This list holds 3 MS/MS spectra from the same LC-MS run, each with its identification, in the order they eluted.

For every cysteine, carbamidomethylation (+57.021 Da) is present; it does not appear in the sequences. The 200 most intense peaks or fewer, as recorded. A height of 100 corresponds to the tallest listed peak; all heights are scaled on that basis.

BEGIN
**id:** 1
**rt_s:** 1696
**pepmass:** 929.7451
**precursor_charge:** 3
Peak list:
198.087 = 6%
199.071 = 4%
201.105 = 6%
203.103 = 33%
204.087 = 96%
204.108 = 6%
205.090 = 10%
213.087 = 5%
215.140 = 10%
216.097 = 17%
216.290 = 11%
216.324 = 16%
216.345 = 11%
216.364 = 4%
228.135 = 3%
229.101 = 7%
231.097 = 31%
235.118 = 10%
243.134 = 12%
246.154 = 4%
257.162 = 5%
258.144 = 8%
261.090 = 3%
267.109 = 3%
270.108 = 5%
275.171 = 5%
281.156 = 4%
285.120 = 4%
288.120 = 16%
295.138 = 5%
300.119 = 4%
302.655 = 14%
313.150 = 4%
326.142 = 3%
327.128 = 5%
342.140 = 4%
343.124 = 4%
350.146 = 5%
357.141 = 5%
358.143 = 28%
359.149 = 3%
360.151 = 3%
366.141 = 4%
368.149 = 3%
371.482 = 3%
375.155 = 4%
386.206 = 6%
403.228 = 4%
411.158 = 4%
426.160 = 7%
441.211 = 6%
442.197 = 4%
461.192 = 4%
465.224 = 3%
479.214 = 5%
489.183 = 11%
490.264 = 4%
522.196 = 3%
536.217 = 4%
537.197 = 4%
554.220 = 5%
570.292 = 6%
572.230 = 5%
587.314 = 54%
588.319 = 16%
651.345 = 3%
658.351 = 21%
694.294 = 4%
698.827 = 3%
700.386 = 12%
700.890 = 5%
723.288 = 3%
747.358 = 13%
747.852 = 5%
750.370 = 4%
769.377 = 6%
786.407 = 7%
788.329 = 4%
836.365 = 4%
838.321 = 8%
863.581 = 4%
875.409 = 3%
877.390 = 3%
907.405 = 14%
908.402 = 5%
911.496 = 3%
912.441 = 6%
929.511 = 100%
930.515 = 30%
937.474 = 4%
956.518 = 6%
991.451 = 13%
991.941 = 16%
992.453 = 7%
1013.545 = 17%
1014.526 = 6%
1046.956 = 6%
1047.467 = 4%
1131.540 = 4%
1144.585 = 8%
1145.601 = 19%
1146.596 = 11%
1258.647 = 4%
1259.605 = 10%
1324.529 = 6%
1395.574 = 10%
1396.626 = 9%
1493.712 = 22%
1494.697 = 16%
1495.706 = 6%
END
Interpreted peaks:
ion	m/z
y2 +QK	275.171
y3 +Q	403.228
y4 +S	490.264
y5 +P	587.314
y6 +A	658.351
y7 +Q	786.407
y9 +GL	956.518
y10 +G	1013.545
y11 +M	1144.585
y12 +D	1259.605
y13 2+ +H	698.827
y14 +P	1493.712
y14 2+	747.358
y16 2+ +EM	877.390
y18 2+ +PM	991.451
b2 +TE	231.097
b3 +G	288.120
b4 +S	375.155
y2-H2O	257.162
y2-NH3	258.144
y3-NH3	386.206
y5-NH3	570.292
y7-NH3	769.377
y19-NH3 2+	1046.956
b2-H2O	213.087
b3-H2O	270.108
b4-H2O	357.141
b6-H2O	572.230
a2	203.103
int GGL	228.135
int SQP-H2O	295.138
int SQP	313.150
int PHD	350.146
int PME	358.143
int GSSQ	360.151
int QSQP	441.211
int PMEM	489.183
a2 isotope	204.108
int PME isotope	359.149
y5 isotope	588.319
Ranking:
- TEGSSQSQPMEMPHDMGGLQAPSQQK via the M+1 peak	firm, 99%
Explained intensity: 39%
Bonds covered: 17 of 25
From protein: Islet cell autoantigen 1 (EmuJ_000262900, A0A087W2E5)
Protein positions: 455-480
Precursor neutral mass: 2786.213 Da (M+1 peak)

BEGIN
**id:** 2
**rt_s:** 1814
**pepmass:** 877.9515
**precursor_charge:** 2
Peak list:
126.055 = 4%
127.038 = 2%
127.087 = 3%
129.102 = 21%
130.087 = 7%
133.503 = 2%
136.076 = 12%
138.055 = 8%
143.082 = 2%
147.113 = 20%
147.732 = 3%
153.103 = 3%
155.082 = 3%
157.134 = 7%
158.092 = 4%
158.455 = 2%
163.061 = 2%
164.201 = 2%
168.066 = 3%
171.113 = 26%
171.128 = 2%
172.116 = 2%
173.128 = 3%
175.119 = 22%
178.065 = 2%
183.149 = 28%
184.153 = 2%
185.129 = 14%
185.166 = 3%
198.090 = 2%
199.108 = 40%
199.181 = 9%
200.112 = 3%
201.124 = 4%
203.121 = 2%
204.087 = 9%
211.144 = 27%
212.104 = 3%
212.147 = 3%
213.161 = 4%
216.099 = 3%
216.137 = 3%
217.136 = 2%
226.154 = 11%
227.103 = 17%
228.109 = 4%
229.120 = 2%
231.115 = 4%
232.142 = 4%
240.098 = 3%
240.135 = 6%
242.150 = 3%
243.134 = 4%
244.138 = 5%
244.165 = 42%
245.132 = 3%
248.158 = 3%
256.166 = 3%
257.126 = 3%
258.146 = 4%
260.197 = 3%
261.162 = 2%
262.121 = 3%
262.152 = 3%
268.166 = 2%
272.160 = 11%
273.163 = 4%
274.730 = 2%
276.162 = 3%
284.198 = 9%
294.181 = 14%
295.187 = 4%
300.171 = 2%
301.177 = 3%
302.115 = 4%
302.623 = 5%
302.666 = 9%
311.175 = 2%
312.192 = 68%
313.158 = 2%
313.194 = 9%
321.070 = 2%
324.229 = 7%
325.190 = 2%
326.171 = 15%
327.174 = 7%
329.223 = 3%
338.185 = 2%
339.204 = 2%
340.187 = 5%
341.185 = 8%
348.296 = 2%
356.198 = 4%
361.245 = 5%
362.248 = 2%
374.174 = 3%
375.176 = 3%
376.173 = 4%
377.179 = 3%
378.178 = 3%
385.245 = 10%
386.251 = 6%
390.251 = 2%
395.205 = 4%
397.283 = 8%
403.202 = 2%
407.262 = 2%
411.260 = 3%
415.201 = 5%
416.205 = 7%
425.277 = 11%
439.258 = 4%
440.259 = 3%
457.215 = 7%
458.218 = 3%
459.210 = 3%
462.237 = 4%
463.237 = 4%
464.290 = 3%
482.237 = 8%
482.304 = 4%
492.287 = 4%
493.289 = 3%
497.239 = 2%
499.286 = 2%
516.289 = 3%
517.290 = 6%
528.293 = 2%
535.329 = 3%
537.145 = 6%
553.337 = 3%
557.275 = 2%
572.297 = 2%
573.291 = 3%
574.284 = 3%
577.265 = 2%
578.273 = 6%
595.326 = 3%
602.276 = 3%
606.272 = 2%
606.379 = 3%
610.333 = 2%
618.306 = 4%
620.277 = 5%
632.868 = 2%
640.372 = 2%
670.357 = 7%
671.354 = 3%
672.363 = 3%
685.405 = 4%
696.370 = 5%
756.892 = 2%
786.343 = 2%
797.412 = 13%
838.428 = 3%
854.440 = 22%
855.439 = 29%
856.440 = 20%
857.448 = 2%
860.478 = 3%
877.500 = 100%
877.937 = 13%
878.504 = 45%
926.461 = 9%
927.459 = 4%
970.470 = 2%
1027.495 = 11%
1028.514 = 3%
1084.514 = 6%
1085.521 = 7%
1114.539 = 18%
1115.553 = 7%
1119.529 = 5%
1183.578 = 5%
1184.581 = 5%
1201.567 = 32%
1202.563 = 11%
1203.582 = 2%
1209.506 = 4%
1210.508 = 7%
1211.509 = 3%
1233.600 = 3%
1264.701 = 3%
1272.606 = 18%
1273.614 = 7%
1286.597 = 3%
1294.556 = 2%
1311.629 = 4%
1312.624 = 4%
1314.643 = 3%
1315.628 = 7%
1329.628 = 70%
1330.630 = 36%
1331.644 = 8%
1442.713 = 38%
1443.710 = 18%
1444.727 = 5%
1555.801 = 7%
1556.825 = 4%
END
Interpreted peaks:
ion	m/z
y1 +R	175.119
y2 +G	232.142
y3 +Y	395.205
y4 +S	482.237
y5 +L	595.326
y6 +T	696.370
y7 +T	797.412
y8 +E	926.461
y9 +T	1027.495
y10 +S	1114.539
y11 +S	1201.567
y12 +A	1272.606
y13 +G	1329.628
y14 +I	1442.713
y15 +I	1555.801
b2 +TP	199.108
b3 +I	312.192
b4 +I	425.277
b5 +G	482.304
b6 +A	553.337
b7 +S	640.372
y1-NH3	158.092
y13-H2O	1311.629
b3-H2O	294.181
b4-H2O	407.262
b5-H2O	464.290
b6-H2O	535.329
a2	171.113
a3	284.198
a4	397.283
int LS-CO	173.128
int PI-CO	183.149
int GAS-H2O	198.090
int LS	201.124
int PI	211.144
int GAS	216.099
int IGA	242.150
int PII	324.229
Imm-Y	136.076
a2 isotope	172.116
int PI-CO isotope	184.153
b2 isotope	200.112
int PI isotope	212.147
b3-H2O isotope	295.187
b3 isotope	313.194
y8 isotope	927.459
y11 isotope	1202.563
y12 isotope	1273.614
y13-H2O isotope	1312.624
y13 isotope	1330.630
y13 2nd isotope	1331.644
y14 isotope	1443.710
Ranking:
- TPIIGASSTETTLSYGR via the M+1 peak	firm, 99%
Explained intensity: 43%
Bonds covered: 15 of 16
From protein: DnaJ subfamily C 1 (EmuJ_000683700, A0A068YAK1)
Protein positions: 256-272
Precursor neutral mass: 1753.888 Da (M+1 peak)

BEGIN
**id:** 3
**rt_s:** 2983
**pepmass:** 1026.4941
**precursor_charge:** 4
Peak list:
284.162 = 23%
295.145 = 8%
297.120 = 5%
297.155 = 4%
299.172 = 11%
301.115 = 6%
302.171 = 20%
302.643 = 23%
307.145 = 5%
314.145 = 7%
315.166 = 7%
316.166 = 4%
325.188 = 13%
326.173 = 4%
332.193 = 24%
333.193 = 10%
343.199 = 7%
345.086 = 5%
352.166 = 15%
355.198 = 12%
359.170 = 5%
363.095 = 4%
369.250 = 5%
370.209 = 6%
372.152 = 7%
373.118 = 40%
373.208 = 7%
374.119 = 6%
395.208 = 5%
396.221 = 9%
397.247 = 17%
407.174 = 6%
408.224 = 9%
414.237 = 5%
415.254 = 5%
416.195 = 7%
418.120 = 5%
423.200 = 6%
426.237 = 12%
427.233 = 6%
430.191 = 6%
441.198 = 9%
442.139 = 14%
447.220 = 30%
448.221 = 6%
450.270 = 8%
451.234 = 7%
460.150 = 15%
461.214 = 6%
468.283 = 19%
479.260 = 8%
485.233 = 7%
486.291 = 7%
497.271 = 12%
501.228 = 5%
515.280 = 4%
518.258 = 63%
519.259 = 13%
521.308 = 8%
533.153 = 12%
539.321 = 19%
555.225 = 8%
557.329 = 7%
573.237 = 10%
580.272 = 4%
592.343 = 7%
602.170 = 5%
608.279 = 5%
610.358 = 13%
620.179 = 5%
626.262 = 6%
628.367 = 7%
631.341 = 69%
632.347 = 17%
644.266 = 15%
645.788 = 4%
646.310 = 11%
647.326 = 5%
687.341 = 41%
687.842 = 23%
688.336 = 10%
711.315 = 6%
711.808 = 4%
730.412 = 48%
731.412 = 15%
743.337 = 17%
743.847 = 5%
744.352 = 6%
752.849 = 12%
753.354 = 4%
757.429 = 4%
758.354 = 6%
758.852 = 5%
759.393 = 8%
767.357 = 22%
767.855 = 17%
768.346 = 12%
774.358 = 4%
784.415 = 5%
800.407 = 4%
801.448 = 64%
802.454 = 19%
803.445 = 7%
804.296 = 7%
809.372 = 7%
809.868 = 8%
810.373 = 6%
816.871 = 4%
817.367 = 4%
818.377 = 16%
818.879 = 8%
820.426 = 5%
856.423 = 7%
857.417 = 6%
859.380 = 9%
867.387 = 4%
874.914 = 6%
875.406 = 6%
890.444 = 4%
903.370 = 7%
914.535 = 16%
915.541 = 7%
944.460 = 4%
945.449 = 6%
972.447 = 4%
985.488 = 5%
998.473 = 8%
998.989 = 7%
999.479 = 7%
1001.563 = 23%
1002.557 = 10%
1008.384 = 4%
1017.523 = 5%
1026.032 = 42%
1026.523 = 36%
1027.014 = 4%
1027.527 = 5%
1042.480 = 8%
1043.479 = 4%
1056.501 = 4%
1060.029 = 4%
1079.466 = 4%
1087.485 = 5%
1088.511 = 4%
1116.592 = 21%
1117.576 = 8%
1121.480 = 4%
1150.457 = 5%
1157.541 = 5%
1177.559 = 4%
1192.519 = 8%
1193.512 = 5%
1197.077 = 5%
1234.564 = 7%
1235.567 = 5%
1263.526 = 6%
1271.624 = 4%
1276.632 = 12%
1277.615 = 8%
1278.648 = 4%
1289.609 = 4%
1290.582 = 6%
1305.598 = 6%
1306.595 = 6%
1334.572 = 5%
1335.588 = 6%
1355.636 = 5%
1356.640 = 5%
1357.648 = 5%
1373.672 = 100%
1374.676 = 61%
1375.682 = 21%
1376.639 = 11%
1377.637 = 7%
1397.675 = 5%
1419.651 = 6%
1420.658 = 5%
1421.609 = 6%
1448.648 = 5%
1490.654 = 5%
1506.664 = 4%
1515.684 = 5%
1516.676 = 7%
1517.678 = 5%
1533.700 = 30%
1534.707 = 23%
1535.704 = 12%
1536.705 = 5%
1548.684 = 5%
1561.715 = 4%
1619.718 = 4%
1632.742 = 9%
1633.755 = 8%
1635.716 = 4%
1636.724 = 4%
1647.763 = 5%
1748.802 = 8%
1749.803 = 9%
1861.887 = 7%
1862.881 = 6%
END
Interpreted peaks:
ion	m/z
y3 +NAK	332.193
y4 +D	447.220
y5 +A	518.258
y6 +I	631.341
y7 +V	730.412
y8 +A	801.448
y9 +L	914.535
y10 +S	1001.563
y11 +D	1116.592
y12 +C	1276.632
y13 +P	1373.672
y13 2+	687.341
y14 +C	1533.700
y14 2+	767.357
b3 +TIS	302.171
b4 +L	415.254
b5 +A	486.291
b6 +A	557.329
b7 +A	628.367
b13	1234.564
b15 2+ +RN	752.849
b16 2+ +M	818.377
b17 2+ +I	874.914
y3-NH3	315.166
y4-NH3	430.191
y5-NH3	501.228
y8-NH3	784.415
y14-H2O	1515.684
y14-NH3	1516.676
y14-H2O 2+	758.354
b3-H2O	284.162
b4-H2O	397.247
b5-H2O	468.283
b6-H2O	539.321
b7-H2O	610.358
b8-H2O	757.429
b16-H2O 2+	809.372
int FF	295.145
int IGQ	299.172
int ADN	301.115
int GQAG	314.145
int SLAA	343.199
int CDS-H2O	345.086
int GFF	352.166
int CDS	363.095
int IGQA	370.209
int ADNA	372.152
int PCD	373.118
int FVC	407.174
int CPC	418.120
int AGFF	423.200
int GFFV	451.234
int PCDS	460.150
int CPCD	533.153
int PCDSL	573.237
int PCDSLA	644.266
y3 isotope	333.193
int PCD isotope	374.119
y4 isotope	448.221
y5 isotope	519.259
y6 isotope	632.347
y13 2+ isotope	687.842
y7 isotope	731.412
b15 2+ isotope	753.354
y14-H2O 2+ isotope	758.852
y14 2+ isotope	767.855
y8 isotope	802.454
b16-H2O 2+ isotope	809.868
b16-H2O 2+ 2nd isotope	810.373
b16 2+ isotope	818.879
y9 isotope	915.541
b13 isotope	1235.567
y13 isotope	1374.676
y13 2nd isotope	1375.682
y14-NH3 isotope	1517.678
y14 isotope	1534.707
y14 2nd isotope	1535.704
y14 3rd isotope	1536.705
Ranking:
- TISLAAAFDGDGDRNMIIGQAGFFVCPCDSLAVIADNAK via the M+2 peak	firm, 98%
Explained intensity: 60%
Bonds covered: 21 of 38
From protein: phosphoglucomutase (alpha-D-glucose-1,6-bisphosphate-dependent) (EmuJ_000943900, A0A068YB15)
Protein positions: 289-327
Precursor neutral mass: 4101.947 Da (M+2 peak)

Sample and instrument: The sample analysed here came from Echinococcus multilocularis. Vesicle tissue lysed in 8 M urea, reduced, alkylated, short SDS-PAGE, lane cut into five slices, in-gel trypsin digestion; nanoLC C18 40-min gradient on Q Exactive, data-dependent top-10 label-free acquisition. Sample conditions: material: metacestode vesicle tissue; method: nanoLC C18, Q Exactive, data-dependent label-free. Proteolysis: trypsin. Fragmented using HCD.